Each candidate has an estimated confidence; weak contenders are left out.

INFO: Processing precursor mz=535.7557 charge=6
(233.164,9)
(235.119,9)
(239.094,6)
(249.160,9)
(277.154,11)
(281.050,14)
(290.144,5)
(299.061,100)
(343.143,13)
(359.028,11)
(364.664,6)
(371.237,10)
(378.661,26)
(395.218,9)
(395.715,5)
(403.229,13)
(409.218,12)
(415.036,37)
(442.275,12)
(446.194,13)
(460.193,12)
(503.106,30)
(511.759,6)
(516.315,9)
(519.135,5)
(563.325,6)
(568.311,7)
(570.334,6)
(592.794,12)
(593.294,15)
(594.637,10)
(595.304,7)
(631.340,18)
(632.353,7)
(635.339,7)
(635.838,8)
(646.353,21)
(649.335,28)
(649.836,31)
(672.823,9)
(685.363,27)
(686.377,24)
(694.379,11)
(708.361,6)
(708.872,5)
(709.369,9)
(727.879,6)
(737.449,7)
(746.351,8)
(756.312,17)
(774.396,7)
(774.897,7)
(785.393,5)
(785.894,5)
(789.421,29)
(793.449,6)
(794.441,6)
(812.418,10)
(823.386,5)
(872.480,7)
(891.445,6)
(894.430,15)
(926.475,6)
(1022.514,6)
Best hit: HHHTDGAYFGTGFPHMLFMVHPEYRPK
Posterior probability: 90%
Molecular formula: C149H205N41O36S2; Theoretical neutral mass: 3208.4912 Da; Mass error: -0.2 ppm; Share of listed intensity explained: 19%; Cleavages seen: 9 of 26; Protein: Casein kinase II subunit beta (CSNK2B, P67870); Residues: 151-177; Organism: Homo sapiens; Precursor neutral mass: 3208.491 Da
Explained peaks:
(233.164,9) "?"
(235.119,9) "?"
(239.094,6) "?"
(249.160,9) "?"
(277.154,11) "?"
(281.050,14) "?"
(290.144,5) "?"
(299.061,100) "?"
(343.143,13) "b6^2"
(359.028,11) "?"
(364.664,6) "?"
(371.237,10) "?"
(378.661,26) "b7^2"
(395.218,9) "y6^2"
(395.715,5) "?"
(403.229,13) "?"
(409.218,12) "?"
(415.036,37) "?"
(442.275,12) "?"
(446.194,13) "?"
(460.193,12) "b8^2"
(503.106,30) "?"
(511.759,6) "?"
(516.315,9) "?"
(519.135,5) "?"
(563.325,6) "y4"
(568.311,7) "?"
(570.334,6) "?"
(592.794,12) "?"
(593.294,15) "?"
(594.637,10) "y14^3"
(595.304,7) "?"
(631.340,18) "?"
(632.353,7) "?"
(635.339,7) "?"
(635.838,8) "?"
(646.353,21) "?"
(649.335,28) "?"
(649.836,31) "?"
(672.823,9) "?"
(685.363,27) "?"
(686.377,24) "?"
(694.379,11) "?"
(708.361,6) "?"
(708.872,5) "y11^2"
(709.369,9) "?"
(727.879,6) "?"
(737.449,7) "?"
(746.351,8) "?"
(756.312,17) "b7"
(774.396,7) "y12^2"
(774.897,7) "y12^2 iso1"
(785.393,5) "?"
(785.894,5) "?"
(789.421,29) "y6"
(793.449,6) "?"
(794.441,6) "?"
(812.418,10) "?"
(823.386,5) "?"
(872.480,7) "?"
(891.445,6) "y14^2"
(894.430,15) "?"
(926.475,6) "y7"
(1022.514,6) "?"

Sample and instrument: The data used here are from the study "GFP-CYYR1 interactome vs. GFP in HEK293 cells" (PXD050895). Sample organism: Homo sapiens. Recorded for this sample: strain: HEK293; material: cell lysate; extract: GFP-Trap affinity pull-down. Cleaved with trypsin. The mass spectrometer used was Q Exactive HF-X, with HCD as the fragmentation method.